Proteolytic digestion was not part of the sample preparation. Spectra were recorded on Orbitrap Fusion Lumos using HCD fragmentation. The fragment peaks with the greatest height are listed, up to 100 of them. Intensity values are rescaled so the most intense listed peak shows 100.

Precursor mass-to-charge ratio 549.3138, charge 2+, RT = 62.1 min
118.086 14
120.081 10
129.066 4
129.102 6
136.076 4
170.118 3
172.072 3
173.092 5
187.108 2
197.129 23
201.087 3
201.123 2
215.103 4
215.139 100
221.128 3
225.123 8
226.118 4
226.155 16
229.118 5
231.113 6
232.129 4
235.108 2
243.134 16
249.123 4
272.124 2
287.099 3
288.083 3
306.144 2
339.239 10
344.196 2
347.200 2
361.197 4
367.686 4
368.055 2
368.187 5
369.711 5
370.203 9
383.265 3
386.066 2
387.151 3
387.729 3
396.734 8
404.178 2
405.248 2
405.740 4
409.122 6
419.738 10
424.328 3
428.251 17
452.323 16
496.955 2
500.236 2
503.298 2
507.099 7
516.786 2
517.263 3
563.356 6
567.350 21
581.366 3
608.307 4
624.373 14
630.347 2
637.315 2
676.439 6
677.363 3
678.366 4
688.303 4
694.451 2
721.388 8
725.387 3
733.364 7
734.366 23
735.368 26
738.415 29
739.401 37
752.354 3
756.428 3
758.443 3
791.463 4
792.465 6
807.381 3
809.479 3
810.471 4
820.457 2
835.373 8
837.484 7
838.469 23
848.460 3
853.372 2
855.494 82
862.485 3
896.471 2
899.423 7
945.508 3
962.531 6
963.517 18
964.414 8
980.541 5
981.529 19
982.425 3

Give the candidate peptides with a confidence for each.
EIPKIIDGNV, probability 99%

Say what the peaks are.
118.086 y1 | 232.129 y2 | 404.178 y4 | 517.263 y5 | 630.347 y6 | 758.443 y7 | 855.494 y8 | 428.251 y8++ | 243.134 b2 | 581.366 b5 | 694.451 b6 | 809.479 b7 | 980.541 b9 | 215.103 y2-NH3 | 272.124 y3-NH3 | 387.151 y4-NH3 | 500.236 y5-NH3 | 837.484 y8-H2O | 838.469 y8-NH3 | 419.738 y8-NH3++ | 225.123 b2-H2O | 563.356 b5-H2O | 676.439 b6-H2O | 791.463 b7-H2O | 962.531 b9-H2O | 963.517 b9-NH3 | 215.139 a2 | 172.072 internal-GN | 201.123 internal-ID-CO | 226.155 internal-PK | 229.118 internal-ID | 287.099 internal-DGN | 339.239 internal-IPK | 452.323 internal-IPKI | 567.350 internal-PKIID | 624.373 internal-PKIIDG